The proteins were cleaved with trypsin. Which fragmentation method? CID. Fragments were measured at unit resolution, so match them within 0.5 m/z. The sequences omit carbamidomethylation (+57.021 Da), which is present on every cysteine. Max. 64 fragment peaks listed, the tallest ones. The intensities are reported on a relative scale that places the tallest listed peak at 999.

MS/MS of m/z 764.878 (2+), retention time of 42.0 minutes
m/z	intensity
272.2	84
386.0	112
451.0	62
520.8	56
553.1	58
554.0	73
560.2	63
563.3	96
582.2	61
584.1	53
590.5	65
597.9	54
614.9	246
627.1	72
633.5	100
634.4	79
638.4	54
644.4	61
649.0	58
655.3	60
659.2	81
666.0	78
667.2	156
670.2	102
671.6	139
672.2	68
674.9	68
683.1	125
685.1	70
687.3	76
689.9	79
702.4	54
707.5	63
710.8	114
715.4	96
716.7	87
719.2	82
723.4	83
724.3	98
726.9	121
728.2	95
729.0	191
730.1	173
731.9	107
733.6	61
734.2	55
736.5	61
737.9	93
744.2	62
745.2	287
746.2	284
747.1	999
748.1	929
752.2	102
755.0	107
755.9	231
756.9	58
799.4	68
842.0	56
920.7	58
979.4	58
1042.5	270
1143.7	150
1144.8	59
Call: SVNSVGWEGQVNPR
Certainty: 98%
Lower-ranked matches: nothing close
Modifications: none
Molecular formula: C65H101N21O22
Matched intensity: 16%
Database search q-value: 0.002
Residues the ladder does not order: S1-N3, S4-V5, G6-W7, G9-V11, P13-R14
Annotation: [(272.2, "y2"), (386.0, "y3"), (614.9, "y11^2"), (670.2, "y6"), (755.9, "precursor-18^2"), (799.4, "y7"), (1042.5, "y9"), (1143.7, "b11"), (1144.8, "b11 isotope")]